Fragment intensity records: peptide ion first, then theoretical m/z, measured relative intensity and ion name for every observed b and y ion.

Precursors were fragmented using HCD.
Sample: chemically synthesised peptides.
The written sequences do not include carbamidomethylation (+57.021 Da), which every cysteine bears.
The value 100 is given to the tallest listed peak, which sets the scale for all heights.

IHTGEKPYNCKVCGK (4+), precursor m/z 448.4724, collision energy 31
147.1128 7 y1
204.1343 18 y2
232.1203 5 y4²⁺
251.1503 69 b2
296.1678 2 y5²⁺
352.1979 9 b3
364.1649 43 y3
375.8442 39 y9³⁺
376.1831 34 y6²⁺
409.2194 3 b4
418.5425 2 y10³⁺
433.2046 13 y7²⁺
461.5567 1 y11³⁺
463.2333 46 y4
463.7402 2 b8²⁺
480.5638 14 y12³⁺
514.2464 59 y13³⁺
514.7363 20 y8²⁺
520.7616 2 b9²⁺
538.2620 14 b5
548.9255 5 b14³⁺
559.9327 43 y14³⁺
563.2626 100 y9²⁺
591.3283 11 y5
600.7770 2 b10²⁺
627.3101 10 y10²⁺
666.3569 3 b6
691.8314 2 y11²⁺
720.3421 17 y12²⁺
751.3589 12 y6
770.8660 8 y13²⁺
865.4019 16 y7
1028.4652 5 y8
1125.5179 10 y9

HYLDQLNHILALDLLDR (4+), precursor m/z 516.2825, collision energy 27
175.1190 10 y1
202.1186 3 y3²⁺
258.6606 9 y4²⁺
290.1459 28 y2
301.1295 5 b2
316.1741 1 y5²⁺
372.7162 2 y6²⁺
403.2299 65 y3
511.2462 22 b8²⁺
516.3140 71 y4
529.2405 3 b4
567.7881 31 b9²⁺
624.3302 45 b10²⁺
631.3409 42 y5
657.2991 3 b5
659.8488 100 b11²⁺
703.4117 1 y12²⁺
716.3908 11 b12²⁺
744.4250 3 y6
773.9042 66 b13²⁺
815.4622 1 y7
830.4463 3 b14²⁺
884.4261 3 b7
1021.4850 3 b8
1134.5691 2 b9
1247.6531 1 b10

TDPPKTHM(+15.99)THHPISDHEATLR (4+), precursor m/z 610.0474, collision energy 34
175.1190 27 y1
217.0819 30 b2
288.2030 4 y2
314.1347 4 b3
363.6983 26 y6²⁺
389.2507 13 y3
425.8862 5 y11³⁺
460.2878 70 y4
464.7278 16 y8²⁺
471.5725 5 y12³⁺
521.2698 9 y9²⁺
569.7962 100 y10²⁺
589.3304 78 y5
599.9532 9 y15³⁺
633.6357 11 y16³⁺
638.3256 22 y11²⁺
676.3340 12 y17³⁺
708.6849 49 y18³⁺
726.3893 49 y6
741.0359 28 y19³⁺
757.3790 6 y13²⁺
841.4163 12 y7
928.4483 44 y8
949.9500 11 y16²⁺
1041.5323 12 y9
1138.5851 45 y10

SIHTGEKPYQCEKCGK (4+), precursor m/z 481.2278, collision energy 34
147.1128 39 y1
201.1234 15 b2
204.1343 19 y2
261.1159 11 y6³⁺
338.1823 23 b3
364.1649 35 y3
390.5074 45 y9³⁺
391.1702 22 y6²⁺
425.7245 10 b8²⁺
433.2058 17 y10³⁺
439.2299 8 b4
455.1995 11 y7²⁺
492.2599 12 y4
528.9097 24 y13³⁺
536.7311 38 y8²⁺
574.5960 41 y14³⁺
585.2575 100 y9²⁺
621.3025 14 y5
625.2940 13 b6
742.3370 19 y12²⁺
781.3331 36 y6
909.3917 15 y7
1072.4551 19 y8

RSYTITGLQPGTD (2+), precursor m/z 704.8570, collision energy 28
134.0448 3 y1
235.0925 6 y2
292.1139 2 y3
389.1667 87 y4
446.7480 2 b8²⁺
508.2514 1 b4
517.2253 3 y5
559.3036 1 b10²⁺
587.8144 1 b11²⁺
621.3355 6 b5
638.3383 3 b12²⁺
687.3308 3 y7
722.3832 4 b6
779.4046 8 b7
788.3785 2 y8
892.4887 13 b8
1020.5472 100 b9
1174.6215 2 b11

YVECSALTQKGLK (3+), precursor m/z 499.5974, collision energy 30
147.1128 34 y1
263.1390 30 b2
317.2183 12 y3
337.7134 6 y6²⁺
392.1816 2 b3
394.2554 8 y7²⁺
429.7740 6 y8²⁺
445.3133 11 y4
473.2900 12 y9²⁺
553.3054 45 y10²⁺
573.3719 9 y5
617.8267 100 y11²⁺
667.3608 47 y12²⁺
674.4196 55 y6
787.5036 34 y7
858.5407 22 y8
945.5728 41 y9
1105.6034 8 y10

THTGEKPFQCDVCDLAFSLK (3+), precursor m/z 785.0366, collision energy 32
147.1128 38 y1
239.1139 100 b2
260.1969 11 y2
347.2289 15 y3
494.2973 14 y4
526.2256 12 b5
565.3344 14 y5
651.2826 9 b11²⁺
678.4185 11 y6
793.4454 15 y7
838.3456 26 b14²⁺
850.3945 11 y14²⁺
914.4420 10 y15²⁺
953.4761 31 y8
1057.9979 30 y18²⁺
1167.5714 11 y10
1327.6021 17 y11
1699.7819 12 y14

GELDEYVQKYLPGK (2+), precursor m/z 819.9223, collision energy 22
147.1128 2 y1
187.0713 2 b2
300.1554 2 b3
301.1870 100 y3
414.2711 13 y4
415.1823 4 b4
544.2249 5 b5
577.3344 7 y5
612.8348 13 y10²⁺
670.3483 9 y11²⁺
705.4294 8 y6
707.2883 7 b6
718.3588 2 b12²⁺
726.8903 23 y12²⁺
791.4116 1 y13²⁺
806.3567 10 b7
833.4880 14 y7
932.5564 13 y8
934.4153 6 b8
1062.5103 5 b9
1095.6198 11 y9
1224.6624 2 y10
1225.5735 10 b10
1338.6576 65 b11

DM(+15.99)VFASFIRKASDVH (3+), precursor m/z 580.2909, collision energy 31
156.0768 100 y1
255.1452 33 y2
263.0696 68 b2
362.1380 17 b3
370.1721 1 y3
457.2041 3 y4
509.2065 1 b4
536.7985 2 y9²⁺
580.3146 42 y10²⁺
615.8331 31 y11²⁺
656.3362 2 y6
689.3673 82 y12²⁺
738.9016 66 y13²⁺
742.8638 3 b13²⁺

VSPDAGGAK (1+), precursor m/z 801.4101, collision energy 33
147.1128 7 y1
187.1077 2 b2
218.1499 4 y2
275.1714 16 y3
332.1928 36 y4
399.1874 1 b4
403.2299 59 y5
470.2245 3 b5
518.2569 10 y6
527.2460 2 b6
584.2675 6 b7
615.3097 100 y7
655.3046 6 b8
702.3417 25 y8

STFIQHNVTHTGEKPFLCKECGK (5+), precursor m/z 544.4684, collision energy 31
147.1128 12 y1
189.0870 49 b2
204.1343 13 y2
336.1554 5 b3
364.1649 21 y3
380.1843 6 y9³⁺
391.1702 4 y6²⁺
447.7122 4 y7²⁺
493.2075 14 y4
518.5865 9 y13³⁺
564.2728 58 y14³⁺
569.7728 30 y9²⁺
577.2980 4 b5
583.2911 5 b10²⁺
597.9554 8 y15³⁺
621.3025 23 y5
630.9782 6 y16³⁺
633.8203 100 y10²⁺
646.6671 4 b17³⁺
662.3256 5 b12²⁺
668.9925 13 y17³⁺
698.3416 4 y11²⁺
714.6788 52 y18³⁺
726.8524 25 y12²⁺
757.3650 17 y19³⁺
777.3762 41 y13²⁺
781.3331 29 y6
795.0597 8 y20³⁺
828.3999 3 b7
845.9056 13 y14²⁺
894.4172 13 y7
896.4294 15 y15²⁺
945.9637 6 y16²⁺
1002.9851 11 y17²⁺
1041.4856 6 y8
1138.5383 23 y9

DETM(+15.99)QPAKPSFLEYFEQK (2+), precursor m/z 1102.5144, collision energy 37
147.1128 52 y1
245.0768 92 b2
275.1714 57 y2
346.1245 83 b3
404.2140 22 y3
493.1599 23 b4
551.2824 42 y4
621.2184 23 b5
714.3457 63 y5
843.3883 27 y6
1103.5408 19 y8
1190.5729 18 y9
1287.6256 100 y10
1415.7206 22 y11
1583.8104 34 y13